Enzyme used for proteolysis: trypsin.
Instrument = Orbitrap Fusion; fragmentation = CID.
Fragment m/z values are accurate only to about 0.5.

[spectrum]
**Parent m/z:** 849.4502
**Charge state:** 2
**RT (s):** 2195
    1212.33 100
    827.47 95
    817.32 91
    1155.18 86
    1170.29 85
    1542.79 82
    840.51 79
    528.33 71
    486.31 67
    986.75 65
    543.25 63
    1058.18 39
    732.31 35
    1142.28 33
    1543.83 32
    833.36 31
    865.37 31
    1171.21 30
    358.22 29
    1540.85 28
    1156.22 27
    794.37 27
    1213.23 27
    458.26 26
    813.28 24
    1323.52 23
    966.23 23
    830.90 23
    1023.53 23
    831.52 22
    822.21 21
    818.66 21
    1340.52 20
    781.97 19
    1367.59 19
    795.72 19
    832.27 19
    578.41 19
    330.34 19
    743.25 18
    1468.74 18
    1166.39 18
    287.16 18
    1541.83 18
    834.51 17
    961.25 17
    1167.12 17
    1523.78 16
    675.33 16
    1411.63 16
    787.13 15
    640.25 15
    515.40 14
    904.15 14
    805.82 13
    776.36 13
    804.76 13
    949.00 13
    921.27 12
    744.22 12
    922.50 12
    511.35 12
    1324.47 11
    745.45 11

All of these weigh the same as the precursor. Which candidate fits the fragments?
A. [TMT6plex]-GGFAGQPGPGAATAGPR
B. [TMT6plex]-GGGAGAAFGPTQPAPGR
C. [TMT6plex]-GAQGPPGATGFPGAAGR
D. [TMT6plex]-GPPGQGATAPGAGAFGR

Answer: C

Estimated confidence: 99%
Fragment annotation: b1 (287.16), a2 (330.34), b2 (358.22), a3 (458.26), b3 (486.31), a4 (515.40), y6 (528.33), b4 (543.25), y13++ (578.41), b5 (640.25), y7 (675.33), y8 (732.31), b7-H2O (776.36), b7 (794.37), y9 (833.36), y9 isotope (834.51), prec-H2O++ (840.51), b8 (865.37), y11 (961.25), b10 (1023.53), y12 (1058.18), y14 (1212.33), y14 isotope (1213.23), y15-NH3 (1323.52), y15-NH3 isotope (1324.47), y15 (1340.52), y16 (1411.63), b16 (1523.78)